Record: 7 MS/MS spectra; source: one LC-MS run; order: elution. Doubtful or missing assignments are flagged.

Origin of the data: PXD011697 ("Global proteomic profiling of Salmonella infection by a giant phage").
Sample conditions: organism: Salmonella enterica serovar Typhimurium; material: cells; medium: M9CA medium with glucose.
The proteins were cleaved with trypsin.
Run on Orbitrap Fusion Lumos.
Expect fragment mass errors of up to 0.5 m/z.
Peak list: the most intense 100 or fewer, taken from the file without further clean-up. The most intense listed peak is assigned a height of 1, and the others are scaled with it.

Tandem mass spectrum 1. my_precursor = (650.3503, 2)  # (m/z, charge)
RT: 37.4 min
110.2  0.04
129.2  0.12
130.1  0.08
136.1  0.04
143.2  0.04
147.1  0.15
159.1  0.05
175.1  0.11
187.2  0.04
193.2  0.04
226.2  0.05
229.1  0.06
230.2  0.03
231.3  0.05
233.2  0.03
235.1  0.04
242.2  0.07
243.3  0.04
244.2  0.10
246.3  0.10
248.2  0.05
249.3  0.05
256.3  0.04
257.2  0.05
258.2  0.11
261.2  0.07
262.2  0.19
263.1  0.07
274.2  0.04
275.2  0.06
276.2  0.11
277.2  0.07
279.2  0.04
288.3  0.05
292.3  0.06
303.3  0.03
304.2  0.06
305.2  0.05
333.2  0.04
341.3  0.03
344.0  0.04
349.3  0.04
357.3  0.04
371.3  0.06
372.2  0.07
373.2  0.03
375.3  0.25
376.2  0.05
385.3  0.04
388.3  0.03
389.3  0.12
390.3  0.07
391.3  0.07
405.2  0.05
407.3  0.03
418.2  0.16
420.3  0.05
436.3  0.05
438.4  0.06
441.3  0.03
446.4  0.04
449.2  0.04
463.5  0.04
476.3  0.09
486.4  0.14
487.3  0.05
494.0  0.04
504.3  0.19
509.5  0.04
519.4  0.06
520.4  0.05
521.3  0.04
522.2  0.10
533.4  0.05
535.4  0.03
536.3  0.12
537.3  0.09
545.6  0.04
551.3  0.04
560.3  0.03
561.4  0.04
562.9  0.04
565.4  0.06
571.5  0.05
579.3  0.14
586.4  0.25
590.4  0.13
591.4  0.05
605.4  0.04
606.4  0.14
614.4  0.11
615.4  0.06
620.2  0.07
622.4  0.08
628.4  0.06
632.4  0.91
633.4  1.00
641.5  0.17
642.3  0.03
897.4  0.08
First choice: none found

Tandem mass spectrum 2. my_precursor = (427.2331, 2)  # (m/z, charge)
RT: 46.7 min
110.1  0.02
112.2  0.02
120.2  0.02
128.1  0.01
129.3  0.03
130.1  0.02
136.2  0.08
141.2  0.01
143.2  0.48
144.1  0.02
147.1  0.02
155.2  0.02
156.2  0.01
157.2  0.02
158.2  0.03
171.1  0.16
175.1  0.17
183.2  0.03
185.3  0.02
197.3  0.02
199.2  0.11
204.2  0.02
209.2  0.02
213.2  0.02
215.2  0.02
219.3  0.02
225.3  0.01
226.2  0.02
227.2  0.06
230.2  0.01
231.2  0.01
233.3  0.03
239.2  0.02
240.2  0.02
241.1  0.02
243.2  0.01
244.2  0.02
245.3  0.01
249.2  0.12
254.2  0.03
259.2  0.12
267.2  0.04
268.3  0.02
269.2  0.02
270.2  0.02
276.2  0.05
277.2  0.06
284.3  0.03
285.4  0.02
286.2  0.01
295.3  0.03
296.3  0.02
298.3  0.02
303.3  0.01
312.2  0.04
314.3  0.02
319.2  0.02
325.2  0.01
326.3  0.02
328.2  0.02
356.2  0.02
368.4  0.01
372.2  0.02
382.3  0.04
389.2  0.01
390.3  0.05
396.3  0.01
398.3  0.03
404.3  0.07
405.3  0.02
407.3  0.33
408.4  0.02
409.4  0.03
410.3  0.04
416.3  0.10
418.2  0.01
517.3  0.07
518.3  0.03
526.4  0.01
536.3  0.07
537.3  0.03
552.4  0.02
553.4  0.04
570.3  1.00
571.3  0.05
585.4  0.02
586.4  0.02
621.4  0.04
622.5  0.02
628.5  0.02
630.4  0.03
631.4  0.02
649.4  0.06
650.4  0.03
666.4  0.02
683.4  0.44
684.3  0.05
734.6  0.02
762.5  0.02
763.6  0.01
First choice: GLIYMTR
P(correct): 98%
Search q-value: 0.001
Annotation:
ion	m/z
y1	175.1
y2	276.2
y3	407.3
y4	570.3
y5	683.4
b2	171.1
b3	284.3
y1-18	157.2
y1-17	158.2
y2-17	259.2
a2	143.2
immonium Y	136.2
y3+i	408.4
y4+i	571.3
y5+i	684.3

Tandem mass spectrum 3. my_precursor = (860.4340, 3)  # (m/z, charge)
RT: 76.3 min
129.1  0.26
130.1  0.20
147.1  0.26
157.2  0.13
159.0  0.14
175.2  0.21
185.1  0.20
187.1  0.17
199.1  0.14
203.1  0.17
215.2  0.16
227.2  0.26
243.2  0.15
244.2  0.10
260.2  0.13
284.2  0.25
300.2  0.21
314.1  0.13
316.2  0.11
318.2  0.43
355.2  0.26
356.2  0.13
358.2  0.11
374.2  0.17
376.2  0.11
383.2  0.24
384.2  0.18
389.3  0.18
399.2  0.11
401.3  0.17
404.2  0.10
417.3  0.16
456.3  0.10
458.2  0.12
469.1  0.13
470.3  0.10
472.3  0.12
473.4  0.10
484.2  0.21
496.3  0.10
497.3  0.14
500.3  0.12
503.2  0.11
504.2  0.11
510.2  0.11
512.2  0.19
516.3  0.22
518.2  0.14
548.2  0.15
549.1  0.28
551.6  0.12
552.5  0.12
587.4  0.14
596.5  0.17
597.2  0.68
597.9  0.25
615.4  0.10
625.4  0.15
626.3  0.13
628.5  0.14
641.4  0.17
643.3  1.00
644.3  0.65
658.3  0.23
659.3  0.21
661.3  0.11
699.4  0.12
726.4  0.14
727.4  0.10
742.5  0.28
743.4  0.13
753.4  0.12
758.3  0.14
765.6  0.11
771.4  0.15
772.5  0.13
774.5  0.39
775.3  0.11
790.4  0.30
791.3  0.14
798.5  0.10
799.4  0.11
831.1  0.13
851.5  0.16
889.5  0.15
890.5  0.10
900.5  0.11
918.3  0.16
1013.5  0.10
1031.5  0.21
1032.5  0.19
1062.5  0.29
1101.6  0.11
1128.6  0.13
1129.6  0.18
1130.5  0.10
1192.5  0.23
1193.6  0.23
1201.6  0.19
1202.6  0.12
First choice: no confident match

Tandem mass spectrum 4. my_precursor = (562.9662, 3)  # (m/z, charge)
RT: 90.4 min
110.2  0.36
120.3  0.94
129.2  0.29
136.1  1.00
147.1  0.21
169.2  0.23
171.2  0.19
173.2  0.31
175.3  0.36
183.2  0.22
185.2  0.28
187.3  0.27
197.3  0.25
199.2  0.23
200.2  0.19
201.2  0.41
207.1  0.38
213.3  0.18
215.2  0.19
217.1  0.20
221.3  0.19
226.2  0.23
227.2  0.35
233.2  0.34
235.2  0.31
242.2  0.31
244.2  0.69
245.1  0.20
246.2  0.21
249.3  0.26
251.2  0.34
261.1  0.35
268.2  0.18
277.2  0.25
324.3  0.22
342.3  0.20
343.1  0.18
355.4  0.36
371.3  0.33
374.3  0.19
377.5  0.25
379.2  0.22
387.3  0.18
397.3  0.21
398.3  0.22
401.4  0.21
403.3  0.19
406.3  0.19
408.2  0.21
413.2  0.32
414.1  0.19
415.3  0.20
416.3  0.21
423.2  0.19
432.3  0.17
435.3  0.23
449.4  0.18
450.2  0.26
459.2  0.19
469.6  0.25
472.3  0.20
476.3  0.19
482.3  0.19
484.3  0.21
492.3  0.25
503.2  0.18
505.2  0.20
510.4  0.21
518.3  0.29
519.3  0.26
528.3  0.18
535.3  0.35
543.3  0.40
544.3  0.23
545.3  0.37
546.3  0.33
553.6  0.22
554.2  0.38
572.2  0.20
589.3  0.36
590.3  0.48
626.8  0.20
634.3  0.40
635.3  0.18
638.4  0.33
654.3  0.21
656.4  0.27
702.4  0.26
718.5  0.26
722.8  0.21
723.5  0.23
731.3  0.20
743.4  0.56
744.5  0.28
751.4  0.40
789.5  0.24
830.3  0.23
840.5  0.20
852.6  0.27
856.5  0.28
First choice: none found

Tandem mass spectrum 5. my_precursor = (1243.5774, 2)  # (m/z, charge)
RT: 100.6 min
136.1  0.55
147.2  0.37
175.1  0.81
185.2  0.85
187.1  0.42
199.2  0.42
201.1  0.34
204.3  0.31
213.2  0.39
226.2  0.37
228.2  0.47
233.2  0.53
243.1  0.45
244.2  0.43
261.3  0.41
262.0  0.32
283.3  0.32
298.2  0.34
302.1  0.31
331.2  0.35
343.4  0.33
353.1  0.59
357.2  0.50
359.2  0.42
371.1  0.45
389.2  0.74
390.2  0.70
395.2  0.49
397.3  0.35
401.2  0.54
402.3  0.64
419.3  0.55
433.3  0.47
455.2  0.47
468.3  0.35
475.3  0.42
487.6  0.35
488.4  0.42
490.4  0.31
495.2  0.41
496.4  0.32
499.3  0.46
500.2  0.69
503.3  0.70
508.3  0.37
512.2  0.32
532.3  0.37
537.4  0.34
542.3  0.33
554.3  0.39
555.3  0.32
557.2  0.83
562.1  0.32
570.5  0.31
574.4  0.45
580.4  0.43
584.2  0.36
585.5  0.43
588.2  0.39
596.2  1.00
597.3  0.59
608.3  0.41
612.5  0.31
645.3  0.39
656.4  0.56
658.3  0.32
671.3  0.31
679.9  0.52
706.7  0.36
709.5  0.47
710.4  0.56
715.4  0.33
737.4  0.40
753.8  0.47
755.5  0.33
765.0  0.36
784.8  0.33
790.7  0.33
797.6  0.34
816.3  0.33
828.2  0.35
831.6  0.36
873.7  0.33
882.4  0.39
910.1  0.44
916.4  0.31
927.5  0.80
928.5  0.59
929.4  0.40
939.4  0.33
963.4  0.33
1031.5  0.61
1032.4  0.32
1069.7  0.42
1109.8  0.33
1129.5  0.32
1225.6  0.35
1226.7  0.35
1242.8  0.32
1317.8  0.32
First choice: no reliable match

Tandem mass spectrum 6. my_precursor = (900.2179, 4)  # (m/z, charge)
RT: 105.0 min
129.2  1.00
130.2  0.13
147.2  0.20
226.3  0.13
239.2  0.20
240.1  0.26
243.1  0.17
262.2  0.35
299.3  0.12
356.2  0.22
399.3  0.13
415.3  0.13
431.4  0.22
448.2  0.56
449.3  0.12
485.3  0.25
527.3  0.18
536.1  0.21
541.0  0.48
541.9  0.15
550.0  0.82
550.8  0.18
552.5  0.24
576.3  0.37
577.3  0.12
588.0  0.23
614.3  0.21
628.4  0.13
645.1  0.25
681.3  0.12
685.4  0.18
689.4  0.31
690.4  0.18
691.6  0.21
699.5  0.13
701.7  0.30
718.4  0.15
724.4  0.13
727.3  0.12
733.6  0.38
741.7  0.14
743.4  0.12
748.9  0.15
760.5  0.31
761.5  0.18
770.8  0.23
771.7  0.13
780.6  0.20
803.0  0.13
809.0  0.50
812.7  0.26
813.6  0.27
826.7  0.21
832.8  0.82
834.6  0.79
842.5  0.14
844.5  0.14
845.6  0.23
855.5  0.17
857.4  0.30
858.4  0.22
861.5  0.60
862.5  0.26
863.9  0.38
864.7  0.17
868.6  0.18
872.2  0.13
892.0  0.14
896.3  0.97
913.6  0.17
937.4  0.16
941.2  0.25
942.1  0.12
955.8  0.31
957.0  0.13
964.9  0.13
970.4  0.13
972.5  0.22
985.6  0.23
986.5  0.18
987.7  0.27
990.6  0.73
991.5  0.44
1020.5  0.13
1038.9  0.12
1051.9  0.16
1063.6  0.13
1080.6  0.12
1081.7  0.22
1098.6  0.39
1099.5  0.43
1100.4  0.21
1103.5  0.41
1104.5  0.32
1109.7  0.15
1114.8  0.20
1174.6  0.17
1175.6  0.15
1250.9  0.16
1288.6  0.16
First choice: unassigned

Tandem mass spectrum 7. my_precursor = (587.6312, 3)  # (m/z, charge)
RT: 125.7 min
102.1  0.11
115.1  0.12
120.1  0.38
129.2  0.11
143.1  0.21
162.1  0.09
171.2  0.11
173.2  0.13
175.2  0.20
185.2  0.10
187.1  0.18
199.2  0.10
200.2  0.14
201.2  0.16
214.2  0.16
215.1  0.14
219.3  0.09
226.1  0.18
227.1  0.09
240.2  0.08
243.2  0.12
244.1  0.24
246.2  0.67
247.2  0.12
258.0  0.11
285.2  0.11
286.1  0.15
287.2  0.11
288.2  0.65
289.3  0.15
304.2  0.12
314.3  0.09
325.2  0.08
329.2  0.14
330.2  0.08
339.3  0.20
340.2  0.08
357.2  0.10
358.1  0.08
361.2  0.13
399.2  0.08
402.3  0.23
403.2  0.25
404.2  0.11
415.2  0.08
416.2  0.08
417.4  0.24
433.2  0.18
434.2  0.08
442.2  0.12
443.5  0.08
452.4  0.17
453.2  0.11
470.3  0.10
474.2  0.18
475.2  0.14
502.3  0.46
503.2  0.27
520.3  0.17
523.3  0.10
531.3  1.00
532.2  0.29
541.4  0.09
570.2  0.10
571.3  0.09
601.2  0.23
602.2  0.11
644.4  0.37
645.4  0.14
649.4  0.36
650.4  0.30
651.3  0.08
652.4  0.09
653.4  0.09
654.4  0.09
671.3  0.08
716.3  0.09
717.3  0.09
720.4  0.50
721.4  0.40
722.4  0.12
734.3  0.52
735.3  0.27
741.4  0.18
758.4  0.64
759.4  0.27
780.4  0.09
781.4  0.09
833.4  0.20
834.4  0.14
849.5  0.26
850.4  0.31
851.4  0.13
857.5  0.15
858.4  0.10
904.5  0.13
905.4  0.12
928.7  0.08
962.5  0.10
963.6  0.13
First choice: not identified